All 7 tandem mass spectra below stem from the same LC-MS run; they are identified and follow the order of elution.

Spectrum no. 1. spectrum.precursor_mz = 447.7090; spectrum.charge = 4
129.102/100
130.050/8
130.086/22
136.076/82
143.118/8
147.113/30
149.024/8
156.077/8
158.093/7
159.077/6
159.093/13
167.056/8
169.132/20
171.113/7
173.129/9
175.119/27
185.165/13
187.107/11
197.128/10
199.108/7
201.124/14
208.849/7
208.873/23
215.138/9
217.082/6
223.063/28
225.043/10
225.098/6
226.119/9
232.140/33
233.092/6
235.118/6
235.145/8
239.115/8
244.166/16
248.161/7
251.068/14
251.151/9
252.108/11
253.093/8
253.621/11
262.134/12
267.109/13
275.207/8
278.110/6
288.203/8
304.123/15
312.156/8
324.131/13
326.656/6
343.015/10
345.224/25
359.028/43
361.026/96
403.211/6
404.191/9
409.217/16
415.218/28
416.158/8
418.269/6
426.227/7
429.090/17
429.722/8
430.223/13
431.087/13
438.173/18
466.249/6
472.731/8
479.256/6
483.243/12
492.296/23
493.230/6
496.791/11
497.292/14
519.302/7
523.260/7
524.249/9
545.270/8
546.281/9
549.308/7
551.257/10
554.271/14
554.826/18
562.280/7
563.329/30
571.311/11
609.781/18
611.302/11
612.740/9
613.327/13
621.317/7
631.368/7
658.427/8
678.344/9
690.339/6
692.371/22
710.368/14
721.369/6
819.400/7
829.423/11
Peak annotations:
175.119 → y1
232.140 → y2
345.224 → y3
492.296 → y4
563.329 → y5
692.371 → y6
829.423 → y7
415.218 → y7²⁺
472.731 → y8²⁺
554.271 → y9²⁺
324.131 → b3
438.173 → b4
551.257 → b5
612.740 → b10²⁺
158.093 → y1-NH3
609.781 → y10-H2O²⁺
159.077 → a2
523.260 → a5
416.158 → internal-YDH
136.076 → imm(Y)
Likeliest peptide: GEHNLEYDHEAFLGR picked at isotope +1
Reliability: 99%
Bond coverage: 12 of 14 | Observed mass: 1786.807 Da (M+1 peak) | Order taken from the database: G1-H3

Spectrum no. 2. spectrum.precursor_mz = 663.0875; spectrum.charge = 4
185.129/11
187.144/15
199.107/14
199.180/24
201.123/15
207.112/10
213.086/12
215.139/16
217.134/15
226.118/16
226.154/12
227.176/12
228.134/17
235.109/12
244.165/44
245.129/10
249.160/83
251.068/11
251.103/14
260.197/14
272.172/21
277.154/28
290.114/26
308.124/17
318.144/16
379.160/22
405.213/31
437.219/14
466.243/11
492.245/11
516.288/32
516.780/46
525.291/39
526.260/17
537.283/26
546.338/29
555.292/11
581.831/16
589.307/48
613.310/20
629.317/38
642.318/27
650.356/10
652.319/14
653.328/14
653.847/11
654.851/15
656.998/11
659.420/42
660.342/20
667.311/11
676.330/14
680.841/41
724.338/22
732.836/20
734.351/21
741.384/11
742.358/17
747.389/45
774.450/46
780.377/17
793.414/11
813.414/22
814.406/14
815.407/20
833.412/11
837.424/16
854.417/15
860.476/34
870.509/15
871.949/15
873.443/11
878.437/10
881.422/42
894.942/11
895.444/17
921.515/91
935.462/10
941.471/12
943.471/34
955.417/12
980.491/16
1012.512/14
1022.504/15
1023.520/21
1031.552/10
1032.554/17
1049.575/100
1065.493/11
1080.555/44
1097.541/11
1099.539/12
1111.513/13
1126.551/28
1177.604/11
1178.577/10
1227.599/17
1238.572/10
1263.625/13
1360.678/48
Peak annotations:
272.172 → y2
537.283 → y4
652.319 → y5
780.377 → y6
881.422 → y7
980.491 → y8
1263.625 → y10
1360.678 → y11
680.841 → y11²⁺
837.424 → y14²⁺
894.942 → y15²⁺
943.471 → y16²⁺
629.317 → y16³⁺
1022.504 → y18²⁺
308.124 → b3
379.160 → b4
492.245 → b5
318.144 → y5-NH3²⁺
290.114 → b3-H2O
526.260 → internal-PDANK
653.328 → y5+i
895.444 → y15²⁺+i
Likeliest peptide: GSYALIGTPDANKPPWVTQDQHPR picked at isotope +1
Reliability: 99%
Bond coverage: 15 of 23 | Observed mass: 2648.321 Da (M+1 peak) | Order taken from the database: G1-Y3, G7-T8, A11-K13, P15-W16, Q21-H22, P23-R24

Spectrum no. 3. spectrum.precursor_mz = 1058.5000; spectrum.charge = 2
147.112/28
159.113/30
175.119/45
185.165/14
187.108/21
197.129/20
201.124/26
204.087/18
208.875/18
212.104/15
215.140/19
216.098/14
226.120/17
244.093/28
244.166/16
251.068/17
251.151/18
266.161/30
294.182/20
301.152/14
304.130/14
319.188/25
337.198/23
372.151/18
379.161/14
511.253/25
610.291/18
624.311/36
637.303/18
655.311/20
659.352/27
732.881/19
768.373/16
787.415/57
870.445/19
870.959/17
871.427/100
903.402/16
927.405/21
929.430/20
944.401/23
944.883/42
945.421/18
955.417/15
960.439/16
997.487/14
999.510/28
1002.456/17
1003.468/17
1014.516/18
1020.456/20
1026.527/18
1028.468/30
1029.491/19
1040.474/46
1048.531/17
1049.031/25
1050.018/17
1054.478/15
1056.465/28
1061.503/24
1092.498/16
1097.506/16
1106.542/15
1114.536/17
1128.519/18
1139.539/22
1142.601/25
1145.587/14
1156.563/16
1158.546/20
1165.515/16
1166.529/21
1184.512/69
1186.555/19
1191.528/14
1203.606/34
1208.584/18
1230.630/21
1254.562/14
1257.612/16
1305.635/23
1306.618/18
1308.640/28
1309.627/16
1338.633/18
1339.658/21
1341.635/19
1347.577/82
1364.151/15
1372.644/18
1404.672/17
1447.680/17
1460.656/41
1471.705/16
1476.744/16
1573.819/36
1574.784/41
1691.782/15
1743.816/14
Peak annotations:
175.119 → y1
624.311 → y5
955.417 → y8
1056.465 → y9
1184.512 → y11
1347.577 → y12
1460.656 → y13
1029.491 → y18²⁺
379.161 → b4
655.311 → b6
1166.529 → y11-H2O
1020.456 → y18-H2O²⁺
637.303 → b6-H2O
Likeliest peptide: GSYAYLIYGATSEDQGTYR picked at isotope +1
Reliability: 90%
Bond coverage: 9 of 18 | Observed mass: 2114.985 Da (M+1 peak) | Order taken from the database: S2-A4, Y5-L6, G9-A10, S12-D14, Q15-Y18

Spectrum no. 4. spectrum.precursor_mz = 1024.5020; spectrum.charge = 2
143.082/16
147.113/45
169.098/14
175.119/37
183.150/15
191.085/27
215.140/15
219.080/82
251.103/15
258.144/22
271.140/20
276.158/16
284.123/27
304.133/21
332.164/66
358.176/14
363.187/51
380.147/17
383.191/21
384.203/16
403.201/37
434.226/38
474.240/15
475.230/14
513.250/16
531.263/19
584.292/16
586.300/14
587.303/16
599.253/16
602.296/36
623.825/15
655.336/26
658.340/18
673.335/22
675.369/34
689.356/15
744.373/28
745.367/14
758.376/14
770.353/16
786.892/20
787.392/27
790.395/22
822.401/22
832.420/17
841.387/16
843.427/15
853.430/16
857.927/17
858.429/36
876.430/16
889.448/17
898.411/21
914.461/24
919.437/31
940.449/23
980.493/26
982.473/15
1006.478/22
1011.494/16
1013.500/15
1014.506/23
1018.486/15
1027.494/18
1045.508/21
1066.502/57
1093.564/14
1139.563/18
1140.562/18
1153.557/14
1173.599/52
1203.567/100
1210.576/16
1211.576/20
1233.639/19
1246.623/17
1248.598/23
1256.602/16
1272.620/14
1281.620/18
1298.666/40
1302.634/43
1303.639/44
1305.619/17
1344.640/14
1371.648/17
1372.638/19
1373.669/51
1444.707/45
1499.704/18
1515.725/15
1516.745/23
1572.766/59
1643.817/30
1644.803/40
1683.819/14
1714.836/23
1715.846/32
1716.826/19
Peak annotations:
147.113 → y1
276.158 → y2
363.187 → y3
434.226 → y4
675.369 → y6
790.395 → y7
919.437 → y8
1066.502 → y9
1203.567 → y10
1302.634 → y11
1373.669 → y12
1444.707 → y13
1515.725 → y14
758.376 → y14²⁺
1572.766 → y15
786.892 → y15²⁺
1643.817 → y16
822.401 → y16²⁺
1714.836 → y17
857.927 → y17²⁺
914.461 → y18²⁺
219.080 → b2
332.164 → b3
403.201 → b4
474.240 → b5
531.263 → b6
602.296 → b7
673.335 → b8
744.373 → b9
980.493 → b11
1256.602 → b13
1371.648 → b14
1499.704 → b15
1683.819 → b17
258.144 → y2-H2O
658.340 → y6-NH3
513.250 → b6-H2O
584.292 → b7-H2O
191.085 → a2
1014.506 → precursor-H2O²⁺
143.082 → internal-AA
271.140 → internal-AAGA
384.203 → internal-VHF
787.392 → y15²⁺+i
858.429 → y17²⁺+i
1303.639 → y11+i
1715.846 → y17+i
Likeliest peptide: SMIAAGAAAVHFEDQLASEK picked at isotope +2
Reliability: 99%
Bond coverage: 18 of 19 | Observed mass: 2046.989 Da (M+2 peak) | Order taken from the database: S1-M2

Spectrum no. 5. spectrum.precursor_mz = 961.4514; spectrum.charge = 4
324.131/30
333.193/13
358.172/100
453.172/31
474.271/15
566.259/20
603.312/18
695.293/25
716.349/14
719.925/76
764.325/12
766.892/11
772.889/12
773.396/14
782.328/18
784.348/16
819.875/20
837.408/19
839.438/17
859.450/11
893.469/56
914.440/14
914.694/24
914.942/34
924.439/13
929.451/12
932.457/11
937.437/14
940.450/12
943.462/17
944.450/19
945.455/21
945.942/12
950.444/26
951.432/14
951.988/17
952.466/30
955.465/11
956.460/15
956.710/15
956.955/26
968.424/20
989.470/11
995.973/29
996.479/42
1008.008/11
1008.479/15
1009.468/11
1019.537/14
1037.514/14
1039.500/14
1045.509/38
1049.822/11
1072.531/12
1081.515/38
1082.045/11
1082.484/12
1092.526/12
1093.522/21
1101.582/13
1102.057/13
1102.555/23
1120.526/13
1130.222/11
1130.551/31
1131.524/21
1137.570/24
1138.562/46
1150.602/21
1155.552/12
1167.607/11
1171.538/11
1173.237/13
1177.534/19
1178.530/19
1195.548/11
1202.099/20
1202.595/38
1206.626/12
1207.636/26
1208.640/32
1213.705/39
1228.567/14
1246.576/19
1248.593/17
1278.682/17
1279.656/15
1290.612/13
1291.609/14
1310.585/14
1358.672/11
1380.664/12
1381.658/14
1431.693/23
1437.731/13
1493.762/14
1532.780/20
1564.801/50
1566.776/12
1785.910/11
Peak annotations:
474.271 → y4
603.312 → y5
839.438 → y7
1131.524 → y9
1246.576 → y10
1431.693 → y12
716.349 → y12²⁺
772.889 → y13²⁺
837.408 → y14²⁺
945.455 → y16²⁺
995.973 → y17²⁺
1045.509 → y18²⁺
1102.057 → y19²⁺
1137.570 → y20²⁺
1202.099 → y21²⁺
1380.664 → y24²⁺
1092.526 → y28³⁺
1130.222 → y29³⁺
1173.237 → y30³⁺
324.131 → b3
453.172 → b4
566.259 → b5
695.293 → b6
782.328 → b7
968.424 → b8
1081.515 → b9
1195.548 → b10
1310.585 → b11
784.348 → b13²⁺
819.875 → b14²⁺
1228.567 → y10-H2O
1093.522 → y19-NH3²⁺
764.325 → b7-H2O
1177.534 → b10-H2O
1178.530 → b10-NH3
956.460 → precursor-H2O⁴⁺
956.710 → precursor-NH3⁴⁺
358.172 → internal-NDK
773.396 → y13²⁺+i
956.955 → precursor-NH3⁴⁺+i
996.479 → y17²⁺+i
1102.555 → y19²⁺+i
1130.551 → y29³⁺+i
1202.595 → y21²⁺+i
Likeliest peptide: DAHELESWINDKEAIVTSEEIGKDYEHVEAQQK picked at isotope +2
Reliability: 90%
Bond coverage: 23 of 32 | Observed mass: 3841.776 Da (M+2 peak) | Order taken from the database: D1-H3, S18-E19, G22-K23, Y25-E26, H27-V28, A30-K33

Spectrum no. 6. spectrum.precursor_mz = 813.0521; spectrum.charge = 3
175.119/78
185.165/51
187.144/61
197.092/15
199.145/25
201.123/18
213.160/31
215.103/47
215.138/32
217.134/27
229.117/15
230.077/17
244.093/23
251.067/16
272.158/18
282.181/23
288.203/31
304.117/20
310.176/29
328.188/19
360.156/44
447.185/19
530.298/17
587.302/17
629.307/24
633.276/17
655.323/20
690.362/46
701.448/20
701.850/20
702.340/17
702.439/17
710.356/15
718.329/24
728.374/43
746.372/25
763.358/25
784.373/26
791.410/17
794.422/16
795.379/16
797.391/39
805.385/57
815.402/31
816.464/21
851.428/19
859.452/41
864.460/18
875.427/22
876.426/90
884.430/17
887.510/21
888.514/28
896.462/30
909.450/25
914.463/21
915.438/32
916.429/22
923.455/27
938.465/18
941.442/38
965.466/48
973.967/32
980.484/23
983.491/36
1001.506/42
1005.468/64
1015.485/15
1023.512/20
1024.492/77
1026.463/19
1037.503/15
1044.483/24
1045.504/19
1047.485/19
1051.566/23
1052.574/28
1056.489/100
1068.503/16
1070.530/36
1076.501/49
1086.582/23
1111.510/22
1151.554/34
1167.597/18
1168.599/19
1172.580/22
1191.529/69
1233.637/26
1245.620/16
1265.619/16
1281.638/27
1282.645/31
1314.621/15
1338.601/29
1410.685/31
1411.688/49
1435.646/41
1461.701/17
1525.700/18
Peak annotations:
175.119 → y1
288.203 → y2
690.362 → y5
805.385 → y6
876.426 → y7
1005.468 → y8
1076.501 → y9
1191.529 → y10
1338.601 → y11
1435.646 → y12
718.329 → y12²⁺
629.307 → b6
728.374 → b7
815.402 → b8
914.463 → b9
1001.506 → b10
1245.620 → b12
710.356 → b7-H2O
797.391 → b8-H2O
896.462 → b9-H2O
983.491 → b10-H2O
272.158 → internal-GTI
360.156 → internal-PFD
447.185 → internal-SPFD
Likeliest peptide: YGHGTIVSVSPFDAEADC[Carbamidomethyl]ELLR picked at isotope +1
Reliability: 99%
Bond coverage: 14 of 21 | Observed mass: 2436.134 Da (M+1 peak) | Order taken from the database: Y1-I6, C18-L20

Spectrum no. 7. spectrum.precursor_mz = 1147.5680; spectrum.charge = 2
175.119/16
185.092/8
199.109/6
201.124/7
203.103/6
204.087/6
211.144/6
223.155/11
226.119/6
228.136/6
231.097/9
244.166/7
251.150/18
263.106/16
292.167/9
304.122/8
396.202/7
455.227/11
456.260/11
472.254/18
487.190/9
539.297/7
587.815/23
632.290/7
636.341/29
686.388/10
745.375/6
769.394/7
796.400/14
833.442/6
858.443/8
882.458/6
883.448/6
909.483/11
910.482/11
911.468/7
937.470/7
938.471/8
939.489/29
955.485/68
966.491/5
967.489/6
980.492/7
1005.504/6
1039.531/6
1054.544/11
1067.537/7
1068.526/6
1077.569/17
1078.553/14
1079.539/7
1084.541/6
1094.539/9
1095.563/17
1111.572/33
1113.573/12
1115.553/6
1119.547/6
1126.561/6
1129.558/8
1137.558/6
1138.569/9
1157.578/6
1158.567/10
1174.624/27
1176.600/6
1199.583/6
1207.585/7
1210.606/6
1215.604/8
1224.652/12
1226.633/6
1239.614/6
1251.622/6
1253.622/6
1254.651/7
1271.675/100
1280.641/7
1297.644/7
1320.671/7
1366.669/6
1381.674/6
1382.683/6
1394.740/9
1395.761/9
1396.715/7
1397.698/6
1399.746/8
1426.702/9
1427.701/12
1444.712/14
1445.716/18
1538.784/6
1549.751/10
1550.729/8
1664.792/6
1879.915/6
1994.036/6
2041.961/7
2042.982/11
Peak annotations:
175.119 → y1
1207.585 → y10
1320.671 → y11
1549.751 → y14
2041.961 → y18
251.150 → b2
396.202 → b3-H2O
1381.674 → b13-H2O
223.155 → a2
1137.558 → precursor-H2O²⁺
1382.683 → b13-H2O+i
Likeliest peptide: HLYTLDGGDILNSLC[Carbamidomethyl]FSPNR picked at isotope +2
Reliability: 85%
Other candidates: other (15%)
Bond coverage: 5 of 19 | Observed mass: 2293.121 Da (M+2 peak) | Order taken from the database: H1-L2, Y3-D6, G7-D9, L11-N19

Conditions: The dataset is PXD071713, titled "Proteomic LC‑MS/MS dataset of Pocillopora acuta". Organism of origin: Pocillopora acuta. Sample conditions: material: whole larvae (pool of 10); time: stage 4 settler. The digesting enzyme was trypsin. Acquired on Q Exactive HF with HCD.